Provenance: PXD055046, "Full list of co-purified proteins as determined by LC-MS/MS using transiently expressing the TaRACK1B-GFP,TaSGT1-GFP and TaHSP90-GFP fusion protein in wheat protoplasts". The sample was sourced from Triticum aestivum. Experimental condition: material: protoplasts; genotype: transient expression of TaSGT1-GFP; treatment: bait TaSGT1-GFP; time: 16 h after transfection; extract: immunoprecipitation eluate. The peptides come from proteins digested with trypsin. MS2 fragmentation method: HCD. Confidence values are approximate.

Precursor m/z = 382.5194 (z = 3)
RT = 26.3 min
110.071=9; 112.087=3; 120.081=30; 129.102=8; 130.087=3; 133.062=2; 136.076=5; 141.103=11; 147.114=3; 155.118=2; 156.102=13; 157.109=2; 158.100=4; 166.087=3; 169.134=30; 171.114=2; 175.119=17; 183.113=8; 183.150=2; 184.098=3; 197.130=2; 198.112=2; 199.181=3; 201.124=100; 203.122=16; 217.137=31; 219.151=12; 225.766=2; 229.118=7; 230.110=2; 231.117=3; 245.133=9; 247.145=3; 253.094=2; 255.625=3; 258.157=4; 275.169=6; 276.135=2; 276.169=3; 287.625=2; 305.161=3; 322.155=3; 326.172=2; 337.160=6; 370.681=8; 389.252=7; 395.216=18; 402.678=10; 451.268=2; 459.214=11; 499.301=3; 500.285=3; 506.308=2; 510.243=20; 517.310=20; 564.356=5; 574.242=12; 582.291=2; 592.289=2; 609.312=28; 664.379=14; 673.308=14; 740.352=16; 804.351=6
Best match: DIIMVDHM[Oxidation]R [firm, 99%]
Monoisotopic mass: 1144.5369 Da | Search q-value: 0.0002 | Observed mass: 1144.536 Da | Residues the ladder does not order: D1-I2
Peak identities: 175.119 (y1), 322.155 (y2), 459.214 (y3), 230.110 (y3^2), 574.242 (y4), 287.625 (y4^2), 673.308 (y5), 337.160 (y5^2), 804.351 (y6), 402.678 (y6^2), 229.118 (b2), 157.109 (y1-18), 258.157 (y2-64), 395.216 (y3-64), 198.112 (y3-64^2), 510.243 (y4-64), 255.625 (y4-64^2), 609.312 (y5-64), 305.161 (y5-64^2), 740.352 (y6-64), 370.681 (y6-64^2), 201.124 (a2), 110.071 (H immonium), 112.087 (R-17 immonium)